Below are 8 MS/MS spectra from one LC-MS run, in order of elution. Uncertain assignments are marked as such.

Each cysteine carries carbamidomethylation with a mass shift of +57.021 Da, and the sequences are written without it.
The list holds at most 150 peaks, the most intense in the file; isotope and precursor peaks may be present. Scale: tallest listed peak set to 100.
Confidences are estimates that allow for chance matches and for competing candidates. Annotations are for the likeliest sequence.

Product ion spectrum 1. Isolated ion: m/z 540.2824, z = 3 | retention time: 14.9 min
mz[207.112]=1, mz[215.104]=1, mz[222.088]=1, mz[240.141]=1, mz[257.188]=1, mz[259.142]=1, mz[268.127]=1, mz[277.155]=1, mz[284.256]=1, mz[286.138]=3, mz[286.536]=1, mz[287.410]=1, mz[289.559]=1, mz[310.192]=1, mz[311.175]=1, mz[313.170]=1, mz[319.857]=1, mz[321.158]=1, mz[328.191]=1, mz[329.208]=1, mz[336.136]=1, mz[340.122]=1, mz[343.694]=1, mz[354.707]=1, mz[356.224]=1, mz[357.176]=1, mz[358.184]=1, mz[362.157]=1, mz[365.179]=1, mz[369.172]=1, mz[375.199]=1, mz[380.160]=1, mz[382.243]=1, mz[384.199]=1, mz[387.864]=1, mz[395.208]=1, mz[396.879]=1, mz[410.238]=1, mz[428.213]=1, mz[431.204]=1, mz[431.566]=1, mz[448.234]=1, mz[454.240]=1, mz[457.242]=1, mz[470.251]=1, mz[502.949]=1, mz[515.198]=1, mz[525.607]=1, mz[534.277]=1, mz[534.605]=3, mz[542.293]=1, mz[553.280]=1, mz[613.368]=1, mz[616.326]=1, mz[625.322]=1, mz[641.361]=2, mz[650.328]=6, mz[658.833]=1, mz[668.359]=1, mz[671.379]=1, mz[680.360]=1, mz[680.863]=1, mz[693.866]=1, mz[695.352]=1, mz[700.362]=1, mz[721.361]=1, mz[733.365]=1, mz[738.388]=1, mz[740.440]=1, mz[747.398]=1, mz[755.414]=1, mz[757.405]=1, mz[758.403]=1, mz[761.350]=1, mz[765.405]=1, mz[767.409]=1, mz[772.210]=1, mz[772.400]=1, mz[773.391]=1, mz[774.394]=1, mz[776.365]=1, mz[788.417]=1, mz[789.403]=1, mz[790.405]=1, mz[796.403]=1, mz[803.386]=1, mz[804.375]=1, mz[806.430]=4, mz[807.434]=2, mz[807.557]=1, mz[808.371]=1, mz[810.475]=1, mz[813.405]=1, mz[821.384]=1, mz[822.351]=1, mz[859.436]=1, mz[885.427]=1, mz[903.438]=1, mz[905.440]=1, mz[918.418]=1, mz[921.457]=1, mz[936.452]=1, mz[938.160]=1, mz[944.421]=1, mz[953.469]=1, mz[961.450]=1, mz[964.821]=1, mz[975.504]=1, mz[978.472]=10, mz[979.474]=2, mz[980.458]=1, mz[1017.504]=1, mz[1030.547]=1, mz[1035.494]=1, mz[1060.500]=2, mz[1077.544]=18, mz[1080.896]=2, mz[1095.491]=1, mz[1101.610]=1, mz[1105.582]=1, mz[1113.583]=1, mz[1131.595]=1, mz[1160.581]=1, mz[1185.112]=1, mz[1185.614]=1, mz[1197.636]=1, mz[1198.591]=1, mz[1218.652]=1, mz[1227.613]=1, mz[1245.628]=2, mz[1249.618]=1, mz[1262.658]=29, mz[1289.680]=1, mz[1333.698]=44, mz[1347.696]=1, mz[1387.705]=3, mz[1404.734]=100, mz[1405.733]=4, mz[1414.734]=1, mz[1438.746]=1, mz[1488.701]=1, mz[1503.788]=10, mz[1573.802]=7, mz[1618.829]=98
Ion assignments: no ion series assigned
Candidates, best first: no peptide assigned

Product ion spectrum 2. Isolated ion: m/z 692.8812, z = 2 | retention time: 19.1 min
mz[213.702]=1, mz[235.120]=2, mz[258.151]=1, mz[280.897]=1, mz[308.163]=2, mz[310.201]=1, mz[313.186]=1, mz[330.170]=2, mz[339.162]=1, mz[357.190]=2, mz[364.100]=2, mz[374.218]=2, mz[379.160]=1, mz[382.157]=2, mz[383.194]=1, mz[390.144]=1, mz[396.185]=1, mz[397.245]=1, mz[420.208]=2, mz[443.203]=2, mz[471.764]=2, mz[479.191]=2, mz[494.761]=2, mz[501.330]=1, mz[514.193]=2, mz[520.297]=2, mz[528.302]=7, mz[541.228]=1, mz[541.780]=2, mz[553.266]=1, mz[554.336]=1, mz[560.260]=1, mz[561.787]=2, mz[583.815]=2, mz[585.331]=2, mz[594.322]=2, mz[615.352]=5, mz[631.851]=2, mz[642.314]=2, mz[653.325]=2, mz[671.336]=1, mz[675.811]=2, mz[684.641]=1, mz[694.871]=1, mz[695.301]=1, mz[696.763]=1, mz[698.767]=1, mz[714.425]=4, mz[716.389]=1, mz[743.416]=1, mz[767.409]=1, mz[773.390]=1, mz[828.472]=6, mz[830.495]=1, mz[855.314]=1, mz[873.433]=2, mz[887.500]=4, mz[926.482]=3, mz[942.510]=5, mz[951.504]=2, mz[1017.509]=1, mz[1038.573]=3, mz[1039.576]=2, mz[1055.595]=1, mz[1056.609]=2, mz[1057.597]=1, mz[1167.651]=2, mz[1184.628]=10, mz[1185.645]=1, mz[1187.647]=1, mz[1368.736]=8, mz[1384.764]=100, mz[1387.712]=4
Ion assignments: no ion series assigned
Candidates, best first: not identified

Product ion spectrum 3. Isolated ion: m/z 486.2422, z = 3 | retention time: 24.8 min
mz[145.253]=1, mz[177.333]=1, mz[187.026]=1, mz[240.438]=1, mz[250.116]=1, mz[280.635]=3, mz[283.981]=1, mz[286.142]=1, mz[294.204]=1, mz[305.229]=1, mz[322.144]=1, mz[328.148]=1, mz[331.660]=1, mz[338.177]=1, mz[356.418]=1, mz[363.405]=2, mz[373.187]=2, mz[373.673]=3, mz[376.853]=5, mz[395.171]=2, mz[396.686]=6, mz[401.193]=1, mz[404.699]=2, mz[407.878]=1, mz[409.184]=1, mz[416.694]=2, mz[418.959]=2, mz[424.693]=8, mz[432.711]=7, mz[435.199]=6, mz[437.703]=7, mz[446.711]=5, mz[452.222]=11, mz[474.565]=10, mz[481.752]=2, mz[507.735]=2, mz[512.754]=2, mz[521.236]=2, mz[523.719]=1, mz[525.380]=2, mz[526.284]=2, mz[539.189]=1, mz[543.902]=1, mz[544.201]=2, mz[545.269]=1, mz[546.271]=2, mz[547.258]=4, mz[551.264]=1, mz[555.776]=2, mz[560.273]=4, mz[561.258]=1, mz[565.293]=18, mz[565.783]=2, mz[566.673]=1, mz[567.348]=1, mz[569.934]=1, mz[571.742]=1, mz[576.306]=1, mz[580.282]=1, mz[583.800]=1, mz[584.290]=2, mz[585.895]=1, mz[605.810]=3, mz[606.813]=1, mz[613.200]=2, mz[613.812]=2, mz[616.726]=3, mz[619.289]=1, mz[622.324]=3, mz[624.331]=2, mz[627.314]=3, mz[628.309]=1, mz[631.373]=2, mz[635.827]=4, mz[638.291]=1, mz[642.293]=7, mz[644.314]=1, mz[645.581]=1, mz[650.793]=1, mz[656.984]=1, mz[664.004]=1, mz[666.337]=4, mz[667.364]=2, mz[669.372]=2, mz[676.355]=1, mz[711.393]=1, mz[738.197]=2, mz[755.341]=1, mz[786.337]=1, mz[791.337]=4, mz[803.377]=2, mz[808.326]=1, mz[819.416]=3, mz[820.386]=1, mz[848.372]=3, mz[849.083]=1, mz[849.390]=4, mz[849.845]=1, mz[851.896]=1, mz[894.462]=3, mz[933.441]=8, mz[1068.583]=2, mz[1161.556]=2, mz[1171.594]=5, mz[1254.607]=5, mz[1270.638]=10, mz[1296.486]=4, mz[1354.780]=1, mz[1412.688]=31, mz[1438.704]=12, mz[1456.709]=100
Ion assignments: no ion series assigned
Candidates, best first: none found

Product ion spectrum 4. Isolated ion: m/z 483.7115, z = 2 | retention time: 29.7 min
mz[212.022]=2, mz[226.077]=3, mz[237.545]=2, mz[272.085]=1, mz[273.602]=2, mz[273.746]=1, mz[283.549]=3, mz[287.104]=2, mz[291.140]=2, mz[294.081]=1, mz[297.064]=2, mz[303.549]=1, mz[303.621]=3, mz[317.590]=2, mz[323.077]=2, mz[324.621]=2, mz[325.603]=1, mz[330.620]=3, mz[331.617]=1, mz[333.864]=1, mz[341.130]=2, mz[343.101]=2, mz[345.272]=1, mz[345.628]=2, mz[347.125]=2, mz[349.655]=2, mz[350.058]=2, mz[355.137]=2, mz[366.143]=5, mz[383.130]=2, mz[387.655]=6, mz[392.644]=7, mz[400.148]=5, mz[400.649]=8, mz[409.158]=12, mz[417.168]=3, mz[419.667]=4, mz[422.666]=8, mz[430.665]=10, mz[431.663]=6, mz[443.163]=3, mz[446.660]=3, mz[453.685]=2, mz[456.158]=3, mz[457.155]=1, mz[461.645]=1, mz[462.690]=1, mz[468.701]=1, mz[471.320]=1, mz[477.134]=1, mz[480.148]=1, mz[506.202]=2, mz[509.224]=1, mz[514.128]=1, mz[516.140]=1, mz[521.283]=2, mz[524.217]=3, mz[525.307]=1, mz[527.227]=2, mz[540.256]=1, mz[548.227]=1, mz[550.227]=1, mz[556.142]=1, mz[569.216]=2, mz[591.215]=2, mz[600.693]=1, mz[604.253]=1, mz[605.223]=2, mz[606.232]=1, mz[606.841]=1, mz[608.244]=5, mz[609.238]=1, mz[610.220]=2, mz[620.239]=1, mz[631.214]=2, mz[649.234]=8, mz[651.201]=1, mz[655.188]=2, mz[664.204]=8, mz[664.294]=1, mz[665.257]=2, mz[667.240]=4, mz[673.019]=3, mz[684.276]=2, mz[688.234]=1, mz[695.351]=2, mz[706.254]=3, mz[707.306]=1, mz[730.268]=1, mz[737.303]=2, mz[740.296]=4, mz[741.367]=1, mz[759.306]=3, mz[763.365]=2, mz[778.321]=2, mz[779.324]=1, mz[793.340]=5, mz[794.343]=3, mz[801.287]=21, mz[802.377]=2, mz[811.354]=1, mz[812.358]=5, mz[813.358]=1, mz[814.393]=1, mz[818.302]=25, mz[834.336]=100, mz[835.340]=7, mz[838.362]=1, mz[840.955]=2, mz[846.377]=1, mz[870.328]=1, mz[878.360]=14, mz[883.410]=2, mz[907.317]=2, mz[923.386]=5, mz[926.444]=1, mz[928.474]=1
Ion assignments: no ion series assigned
Candidates, best first: no reliable match

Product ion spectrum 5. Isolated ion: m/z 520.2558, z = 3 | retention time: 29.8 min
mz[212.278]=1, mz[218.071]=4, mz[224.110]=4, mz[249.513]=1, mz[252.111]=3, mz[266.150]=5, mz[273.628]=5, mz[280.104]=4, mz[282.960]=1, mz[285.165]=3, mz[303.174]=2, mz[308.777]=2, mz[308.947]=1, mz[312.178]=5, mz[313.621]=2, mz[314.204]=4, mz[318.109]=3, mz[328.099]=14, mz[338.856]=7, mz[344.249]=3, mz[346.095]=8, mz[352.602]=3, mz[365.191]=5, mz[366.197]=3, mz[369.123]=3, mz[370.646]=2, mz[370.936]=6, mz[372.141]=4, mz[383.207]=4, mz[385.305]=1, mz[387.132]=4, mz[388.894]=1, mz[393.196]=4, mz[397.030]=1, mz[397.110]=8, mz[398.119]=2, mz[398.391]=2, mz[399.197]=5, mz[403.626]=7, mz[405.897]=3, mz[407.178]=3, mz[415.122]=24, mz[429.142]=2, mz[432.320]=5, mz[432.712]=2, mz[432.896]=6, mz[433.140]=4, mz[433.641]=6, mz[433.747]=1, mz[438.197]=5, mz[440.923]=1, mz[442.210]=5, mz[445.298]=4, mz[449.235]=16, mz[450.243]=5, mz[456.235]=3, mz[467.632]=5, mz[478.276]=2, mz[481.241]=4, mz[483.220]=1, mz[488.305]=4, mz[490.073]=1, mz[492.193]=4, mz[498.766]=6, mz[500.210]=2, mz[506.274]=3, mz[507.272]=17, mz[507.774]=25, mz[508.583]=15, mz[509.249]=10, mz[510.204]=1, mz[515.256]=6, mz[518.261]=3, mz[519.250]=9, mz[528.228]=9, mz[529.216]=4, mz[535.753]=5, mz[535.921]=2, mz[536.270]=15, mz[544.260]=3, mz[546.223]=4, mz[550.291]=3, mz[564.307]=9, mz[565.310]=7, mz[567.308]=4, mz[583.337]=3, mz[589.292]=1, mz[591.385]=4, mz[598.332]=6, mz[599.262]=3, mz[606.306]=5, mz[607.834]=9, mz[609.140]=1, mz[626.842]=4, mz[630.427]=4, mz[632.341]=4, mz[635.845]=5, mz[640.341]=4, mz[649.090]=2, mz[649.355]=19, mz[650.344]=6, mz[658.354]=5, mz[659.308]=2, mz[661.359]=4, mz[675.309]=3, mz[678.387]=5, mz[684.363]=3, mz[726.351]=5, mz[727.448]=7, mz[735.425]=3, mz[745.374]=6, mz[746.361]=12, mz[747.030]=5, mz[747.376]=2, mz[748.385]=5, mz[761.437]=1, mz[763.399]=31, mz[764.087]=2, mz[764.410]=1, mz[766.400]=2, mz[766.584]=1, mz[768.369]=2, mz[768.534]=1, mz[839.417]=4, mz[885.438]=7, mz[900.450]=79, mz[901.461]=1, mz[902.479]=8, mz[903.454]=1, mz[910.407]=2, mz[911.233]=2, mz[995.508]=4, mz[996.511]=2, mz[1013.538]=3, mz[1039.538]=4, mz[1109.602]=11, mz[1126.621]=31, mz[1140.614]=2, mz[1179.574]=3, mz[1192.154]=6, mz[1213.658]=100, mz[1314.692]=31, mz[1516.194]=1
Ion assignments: no ion series assigned
Candidates, best first: no confident match

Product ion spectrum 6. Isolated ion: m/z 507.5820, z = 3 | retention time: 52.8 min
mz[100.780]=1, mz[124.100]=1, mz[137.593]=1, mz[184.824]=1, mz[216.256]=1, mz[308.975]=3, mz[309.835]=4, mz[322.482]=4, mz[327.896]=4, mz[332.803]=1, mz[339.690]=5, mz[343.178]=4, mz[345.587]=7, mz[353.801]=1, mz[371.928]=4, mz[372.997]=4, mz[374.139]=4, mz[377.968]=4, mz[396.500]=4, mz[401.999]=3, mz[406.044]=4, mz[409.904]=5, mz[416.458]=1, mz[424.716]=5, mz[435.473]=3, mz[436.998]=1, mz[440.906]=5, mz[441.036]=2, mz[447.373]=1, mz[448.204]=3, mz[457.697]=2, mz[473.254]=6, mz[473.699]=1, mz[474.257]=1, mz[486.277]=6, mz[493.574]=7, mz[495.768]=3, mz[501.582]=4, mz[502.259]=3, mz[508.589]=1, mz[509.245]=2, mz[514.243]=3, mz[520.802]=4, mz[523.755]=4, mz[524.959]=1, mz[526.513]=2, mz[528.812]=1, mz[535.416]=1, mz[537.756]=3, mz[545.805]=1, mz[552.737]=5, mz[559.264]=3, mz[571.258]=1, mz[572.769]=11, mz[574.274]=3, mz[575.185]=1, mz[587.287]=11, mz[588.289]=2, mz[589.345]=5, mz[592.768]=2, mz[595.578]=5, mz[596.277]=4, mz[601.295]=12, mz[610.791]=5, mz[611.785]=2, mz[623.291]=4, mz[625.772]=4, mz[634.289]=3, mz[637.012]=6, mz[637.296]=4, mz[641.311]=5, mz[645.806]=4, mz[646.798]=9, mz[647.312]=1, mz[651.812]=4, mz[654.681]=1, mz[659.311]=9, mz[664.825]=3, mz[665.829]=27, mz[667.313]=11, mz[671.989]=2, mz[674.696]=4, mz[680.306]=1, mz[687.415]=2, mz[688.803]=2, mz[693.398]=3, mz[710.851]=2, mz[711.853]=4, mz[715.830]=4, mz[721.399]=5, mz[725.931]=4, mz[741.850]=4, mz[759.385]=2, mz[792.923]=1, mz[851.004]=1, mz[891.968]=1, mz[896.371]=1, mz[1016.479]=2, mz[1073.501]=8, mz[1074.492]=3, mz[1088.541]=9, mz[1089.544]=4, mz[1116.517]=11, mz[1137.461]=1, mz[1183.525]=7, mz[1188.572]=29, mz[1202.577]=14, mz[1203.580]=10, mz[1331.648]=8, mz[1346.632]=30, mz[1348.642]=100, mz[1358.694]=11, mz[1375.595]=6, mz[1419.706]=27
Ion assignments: no ion series assigned
Candidates, best first: none found

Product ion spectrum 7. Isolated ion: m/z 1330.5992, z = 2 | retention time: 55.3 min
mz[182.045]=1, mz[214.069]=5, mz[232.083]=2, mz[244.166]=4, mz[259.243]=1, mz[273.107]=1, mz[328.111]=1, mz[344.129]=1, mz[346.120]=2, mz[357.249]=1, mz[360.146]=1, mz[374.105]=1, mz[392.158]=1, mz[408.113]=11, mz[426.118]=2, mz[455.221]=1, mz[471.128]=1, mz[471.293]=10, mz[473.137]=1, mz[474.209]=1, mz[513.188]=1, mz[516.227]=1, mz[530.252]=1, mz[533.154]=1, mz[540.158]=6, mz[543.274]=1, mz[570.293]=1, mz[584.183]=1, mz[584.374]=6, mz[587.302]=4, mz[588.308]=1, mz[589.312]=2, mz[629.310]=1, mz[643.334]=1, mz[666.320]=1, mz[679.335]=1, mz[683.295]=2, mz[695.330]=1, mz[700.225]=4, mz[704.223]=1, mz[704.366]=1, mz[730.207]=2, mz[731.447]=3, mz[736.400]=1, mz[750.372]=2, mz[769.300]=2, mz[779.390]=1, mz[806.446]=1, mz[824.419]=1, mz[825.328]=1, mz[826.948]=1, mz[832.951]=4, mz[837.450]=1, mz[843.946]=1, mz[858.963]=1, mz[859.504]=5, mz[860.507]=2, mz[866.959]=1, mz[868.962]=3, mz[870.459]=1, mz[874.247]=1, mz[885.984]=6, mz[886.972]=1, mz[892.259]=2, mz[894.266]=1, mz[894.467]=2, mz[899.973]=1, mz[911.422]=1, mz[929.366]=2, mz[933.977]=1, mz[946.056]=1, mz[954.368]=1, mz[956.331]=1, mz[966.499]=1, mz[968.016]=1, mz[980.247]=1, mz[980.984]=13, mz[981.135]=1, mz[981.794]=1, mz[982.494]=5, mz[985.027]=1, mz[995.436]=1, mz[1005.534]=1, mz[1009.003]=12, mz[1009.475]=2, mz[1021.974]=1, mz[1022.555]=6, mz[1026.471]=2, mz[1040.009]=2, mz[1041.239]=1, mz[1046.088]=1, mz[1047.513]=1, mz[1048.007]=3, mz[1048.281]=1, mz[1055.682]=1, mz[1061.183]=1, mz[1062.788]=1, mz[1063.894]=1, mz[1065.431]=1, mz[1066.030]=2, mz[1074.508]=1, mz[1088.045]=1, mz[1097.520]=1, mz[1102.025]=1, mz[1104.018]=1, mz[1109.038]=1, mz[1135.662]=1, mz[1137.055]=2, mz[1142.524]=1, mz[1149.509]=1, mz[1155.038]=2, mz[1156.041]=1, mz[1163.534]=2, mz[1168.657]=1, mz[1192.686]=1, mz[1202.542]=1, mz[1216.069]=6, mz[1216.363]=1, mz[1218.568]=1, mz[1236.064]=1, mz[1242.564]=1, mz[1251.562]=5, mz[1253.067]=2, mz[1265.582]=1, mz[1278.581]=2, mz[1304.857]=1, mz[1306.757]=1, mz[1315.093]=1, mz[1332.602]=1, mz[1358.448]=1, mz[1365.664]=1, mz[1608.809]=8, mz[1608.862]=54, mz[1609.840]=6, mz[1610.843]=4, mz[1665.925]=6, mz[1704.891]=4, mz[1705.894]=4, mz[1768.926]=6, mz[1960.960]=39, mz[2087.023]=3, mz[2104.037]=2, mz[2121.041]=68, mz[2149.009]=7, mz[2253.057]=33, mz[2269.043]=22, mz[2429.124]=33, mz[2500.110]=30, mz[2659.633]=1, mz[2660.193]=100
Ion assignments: no ion series assigned
Candidates, best first: none found

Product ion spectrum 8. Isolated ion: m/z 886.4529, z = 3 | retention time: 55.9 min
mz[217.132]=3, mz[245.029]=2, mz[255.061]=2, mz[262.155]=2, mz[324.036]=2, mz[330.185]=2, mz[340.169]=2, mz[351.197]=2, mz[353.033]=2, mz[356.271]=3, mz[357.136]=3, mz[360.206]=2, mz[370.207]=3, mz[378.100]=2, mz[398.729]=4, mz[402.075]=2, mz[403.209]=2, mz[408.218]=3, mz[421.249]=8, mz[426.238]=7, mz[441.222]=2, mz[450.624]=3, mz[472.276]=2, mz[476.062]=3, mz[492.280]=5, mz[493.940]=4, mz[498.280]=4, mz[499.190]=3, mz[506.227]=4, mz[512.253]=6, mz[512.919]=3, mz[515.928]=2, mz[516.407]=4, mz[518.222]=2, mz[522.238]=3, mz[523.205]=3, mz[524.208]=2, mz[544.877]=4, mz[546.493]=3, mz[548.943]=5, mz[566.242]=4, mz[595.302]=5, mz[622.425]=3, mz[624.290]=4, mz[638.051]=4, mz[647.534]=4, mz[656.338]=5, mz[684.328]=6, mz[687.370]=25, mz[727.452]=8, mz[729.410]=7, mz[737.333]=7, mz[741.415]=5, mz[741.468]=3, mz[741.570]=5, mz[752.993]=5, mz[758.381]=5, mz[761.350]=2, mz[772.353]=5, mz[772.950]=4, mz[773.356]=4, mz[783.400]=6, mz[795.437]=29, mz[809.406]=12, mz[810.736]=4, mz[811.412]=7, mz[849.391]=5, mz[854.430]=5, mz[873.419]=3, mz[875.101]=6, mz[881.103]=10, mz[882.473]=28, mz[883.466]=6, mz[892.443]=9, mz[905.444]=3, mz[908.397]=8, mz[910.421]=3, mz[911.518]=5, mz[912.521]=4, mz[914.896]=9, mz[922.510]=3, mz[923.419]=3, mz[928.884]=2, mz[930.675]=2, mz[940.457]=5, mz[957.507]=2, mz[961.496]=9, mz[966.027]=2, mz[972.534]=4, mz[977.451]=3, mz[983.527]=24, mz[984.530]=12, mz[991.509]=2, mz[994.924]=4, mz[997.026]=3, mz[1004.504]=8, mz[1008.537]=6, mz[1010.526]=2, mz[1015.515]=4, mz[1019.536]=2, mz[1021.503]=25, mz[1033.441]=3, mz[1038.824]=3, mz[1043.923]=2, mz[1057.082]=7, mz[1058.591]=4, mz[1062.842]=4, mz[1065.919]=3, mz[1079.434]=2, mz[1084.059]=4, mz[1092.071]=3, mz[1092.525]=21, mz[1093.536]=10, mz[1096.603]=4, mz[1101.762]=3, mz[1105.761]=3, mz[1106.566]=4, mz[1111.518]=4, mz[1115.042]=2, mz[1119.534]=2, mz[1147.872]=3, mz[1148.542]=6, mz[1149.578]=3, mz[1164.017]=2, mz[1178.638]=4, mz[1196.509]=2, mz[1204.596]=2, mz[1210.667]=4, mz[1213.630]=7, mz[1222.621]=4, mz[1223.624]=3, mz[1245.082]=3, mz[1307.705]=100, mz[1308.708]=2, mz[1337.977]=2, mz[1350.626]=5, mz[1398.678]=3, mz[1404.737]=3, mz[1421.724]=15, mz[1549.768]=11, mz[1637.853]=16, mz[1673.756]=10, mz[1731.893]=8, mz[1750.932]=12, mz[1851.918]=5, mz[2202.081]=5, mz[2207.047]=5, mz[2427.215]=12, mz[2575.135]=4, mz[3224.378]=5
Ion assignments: no ion series assigned
Candidates, best first: unassigned

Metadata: Organism of origin: Flavobacterium johnsoniae. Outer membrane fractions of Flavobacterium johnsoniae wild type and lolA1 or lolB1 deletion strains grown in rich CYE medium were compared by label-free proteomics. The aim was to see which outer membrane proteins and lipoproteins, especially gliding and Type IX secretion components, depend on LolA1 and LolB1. Digestion protease: trypsin. Acquired on timsTOF Pro.